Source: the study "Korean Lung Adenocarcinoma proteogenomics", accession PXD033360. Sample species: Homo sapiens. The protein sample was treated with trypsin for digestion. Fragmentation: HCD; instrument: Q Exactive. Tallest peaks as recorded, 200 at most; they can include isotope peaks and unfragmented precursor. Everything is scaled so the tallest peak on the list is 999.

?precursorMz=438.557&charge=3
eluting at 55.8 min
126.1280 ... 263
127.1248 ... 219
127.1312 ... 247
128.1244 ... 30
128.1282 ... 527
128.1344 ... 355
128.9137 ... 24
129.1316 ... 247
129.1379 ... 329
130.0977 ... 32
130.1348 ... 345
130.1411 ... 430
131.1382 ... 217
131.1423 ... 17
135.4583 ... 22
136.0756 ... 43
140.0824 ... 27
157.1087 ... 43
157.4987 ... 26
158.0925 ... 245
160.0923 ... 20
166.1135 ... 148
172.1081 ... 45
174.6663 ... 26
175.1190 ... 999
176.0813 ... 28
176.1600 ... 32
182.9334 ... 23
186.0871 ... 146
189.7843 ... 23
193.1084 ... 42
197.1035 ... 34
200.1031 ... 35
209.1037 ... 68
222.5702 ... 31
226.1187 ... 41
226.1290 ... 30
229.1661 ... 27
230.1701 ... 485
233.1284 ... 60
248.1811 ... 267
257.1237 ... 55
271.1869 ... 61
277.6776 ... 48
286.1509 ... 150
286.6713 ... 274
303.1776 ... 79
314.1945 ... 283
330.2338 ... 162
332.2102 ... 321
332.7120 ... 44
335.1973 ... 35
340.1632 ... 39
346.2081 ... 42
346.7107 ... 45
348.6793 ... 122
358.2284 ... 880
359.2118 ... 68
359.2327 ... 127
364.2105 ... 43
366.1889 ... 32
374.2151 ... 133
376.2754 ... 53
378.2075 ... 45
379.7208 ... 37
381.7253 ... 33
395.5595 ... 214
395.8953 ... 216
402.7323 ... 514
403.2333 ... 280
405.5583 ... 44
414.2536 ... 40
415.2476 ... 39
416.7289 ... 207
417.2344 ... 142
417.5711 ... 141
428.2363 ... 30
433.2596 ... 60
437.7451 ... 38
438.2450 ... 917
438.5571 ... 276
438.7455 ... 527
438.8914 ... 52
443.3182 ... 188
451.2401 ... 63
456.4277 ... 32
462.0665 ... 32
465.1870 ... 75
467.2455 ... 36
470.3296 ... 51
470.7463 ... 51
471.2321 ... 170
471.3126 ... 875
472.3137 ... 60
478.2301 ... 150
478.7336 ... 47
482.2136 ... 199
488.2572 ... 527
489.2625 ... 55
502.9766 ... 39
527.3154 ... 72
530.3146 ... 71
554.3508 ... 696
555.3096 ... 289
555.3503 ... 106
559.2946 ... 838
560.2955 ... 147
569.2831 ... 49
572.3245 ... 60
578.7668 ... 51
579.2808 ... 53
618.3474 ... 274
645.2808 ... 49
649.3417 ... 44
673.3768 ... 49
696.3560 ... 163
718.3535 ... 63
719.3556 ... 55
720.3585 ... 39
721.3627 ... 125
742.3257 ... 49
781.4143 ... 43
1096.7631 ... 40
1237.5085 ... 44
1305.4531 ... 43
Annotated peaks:
mz,ion
126.1280,tag reporter
127.1248,tag reporter
127.1312,tag reporter
128.1244,tag reporter
128.1282,tag reporter
128.1344,tag reporter
129.1316,tag reporter
129.1379,tag reporter
130.1348,tag reporter
130.1411,tag reporter
131.1382,tag reporter
131.1423,tag reporter
136.0756,Imm-Y
157.1087,y1-H2O
158.0925,y1-NH3
166.1135,y2 2+
175.1190,y1
230.1701,whole tag
286.6713,b3 2+
314.1945,y2-NH3
335.1973,b4 2+
359.2118,b1
416.7289,b5 2+
417.2344,b5 2+ isotope
438.5571,precursor 3+
438.8914,precursor 3+ isotope
465.1870,y3-NH3
478.2301,y7 2+
478.7336,y7 2+ isotope
482.2136,y3
555.3096,b3-NH3
645.2808,y4
742.3257,y5
Hits:
* (+229.16)-EGRPYC(+47.98)RR, probability 0.90
Formula: C50[13C]4H89N18[15N]O17S | Calculated mass: 1312.6509 Da | From protein: Transforming growth factor beta-1-induced transcript 1 protein (TGFB1I1, O43294) | Observed mass: 1312.649 Da